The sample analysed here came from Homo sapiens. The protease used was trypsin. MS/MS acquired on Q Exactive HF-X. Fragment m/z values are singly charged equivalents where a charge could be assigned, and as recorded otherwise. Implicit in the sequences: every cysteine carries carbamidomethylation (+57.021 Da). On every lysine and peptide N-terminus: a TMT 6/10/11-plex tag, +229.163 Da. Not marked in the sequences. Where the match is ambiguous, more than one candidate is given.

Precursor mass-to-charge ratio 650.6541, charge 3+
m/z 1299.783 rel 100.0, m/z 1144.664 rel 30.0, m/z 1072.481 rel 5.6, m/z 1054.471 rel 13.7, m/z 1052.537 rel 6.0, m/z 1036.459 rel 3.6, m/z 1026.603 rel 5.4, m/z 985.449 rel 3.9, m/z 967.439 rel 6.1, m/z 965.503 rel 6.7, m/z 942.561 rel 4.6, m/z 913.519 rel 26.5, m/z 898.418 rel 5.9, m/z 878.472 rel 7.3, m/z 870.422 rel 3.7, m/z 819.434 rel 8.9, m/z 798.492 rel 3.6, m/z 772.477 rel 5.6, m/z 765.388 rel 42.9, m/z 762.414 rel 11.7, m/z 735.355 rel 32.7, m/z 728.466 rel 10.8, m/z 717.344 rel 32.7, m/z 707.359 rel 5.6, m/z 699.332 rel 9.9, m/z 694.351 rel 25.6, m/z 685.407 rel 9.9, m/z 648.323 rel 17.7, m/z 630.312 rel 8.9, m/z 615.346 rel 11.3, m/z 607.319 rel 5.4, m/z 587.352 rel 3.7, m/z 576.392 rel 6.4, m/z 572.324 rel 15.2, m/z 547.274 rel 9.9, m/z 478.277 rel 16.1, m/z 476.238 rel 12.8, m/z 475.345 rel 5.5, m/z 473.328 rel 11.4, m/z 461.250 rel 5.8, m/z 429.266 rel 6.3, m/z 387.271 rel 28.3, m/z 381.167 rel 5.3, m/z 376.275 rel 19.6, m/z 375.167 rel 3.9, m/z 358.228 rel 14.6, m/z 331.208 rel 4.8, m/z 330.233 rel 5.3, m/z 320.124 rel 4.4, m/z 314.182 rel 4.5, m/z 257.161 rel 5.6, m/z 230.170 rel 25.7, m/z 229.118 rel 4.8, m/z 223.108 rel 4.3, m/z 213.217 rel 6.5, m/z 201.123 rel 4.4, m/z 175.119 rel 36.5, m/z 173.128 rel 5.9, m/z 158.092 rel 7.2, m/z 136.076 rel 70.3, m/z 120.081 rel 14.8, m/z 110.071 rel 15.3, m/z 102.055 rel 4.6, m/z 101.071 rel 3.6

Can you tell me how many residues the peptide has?
A total of 16 residues.

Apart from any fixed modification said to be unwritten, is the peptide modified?
Modifications to report: none.

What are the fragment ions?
{"immonium E": 102.055, "immonium F": 120.081, "immonium Y": 136.076, "y1-NH3": 158.092, "int SI-CO": 173.128, "y1": 175.119, "int SI": 201.123, "whole tag": 230.170, "y2-NH3": 257.161, "y3-NH3": 314.182, "y3": 331.208, "y4-NH3": 461.250, "b2": 476.238, "y4": 478.277, "b3": 547.274, "y5": 607.319, "b4-H2O": 630.312, "b4": 648.323, "y6": 694.351, "a5": 707.359, "b5-H2O": 717.344, "b5": 735.355, "y7": 765.388, "a6": 870.422, "y8": 878.472, "b6": 898.418, "y9": 965.503, "b7-H2O": 967.439, "b7": 985.449, "y10": 1052.537, "b8-H2O": 1054.471, "b8": 1072.481}

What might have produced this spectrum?
MDATSYSSIASEFGVR (prob. 0.99)

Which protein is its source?
Protein disulfide-isomerase TMX3 (TMX3, Q96JJ7), residues 82 to 97.

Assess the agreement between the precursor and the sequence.
With a calculated m/z of 650.6541, the error comes to +0.1 ppm.

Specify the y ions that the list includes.
y1, y3, y4, y5, y6, y7, y8, y9 and y10.